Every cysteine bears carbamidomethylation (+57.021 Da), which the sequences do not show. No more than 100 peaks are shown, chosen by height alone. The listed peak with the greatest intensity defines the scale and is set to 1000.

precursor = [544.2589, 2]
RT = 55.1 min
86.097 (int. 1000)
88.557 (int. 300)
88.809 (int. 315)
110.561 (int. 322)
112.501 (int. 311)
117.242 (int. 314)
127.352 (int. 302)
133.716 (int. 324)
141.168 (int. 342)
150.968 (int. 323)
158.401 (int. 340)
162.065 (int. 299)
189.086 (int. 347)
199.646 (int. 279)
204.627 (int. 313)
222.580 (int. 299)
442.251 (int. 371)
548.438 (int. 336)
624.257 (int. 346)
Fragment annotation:
- 189.086: b2
Suggested sequence: TSRCFNFR
Posterior probability: 60%

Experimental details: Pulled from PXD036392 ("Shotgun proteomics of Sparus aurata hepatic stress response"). This sample is of Sparus aurata origin. enzyme=trypsin. What were the spectra measured on? Q Exactive.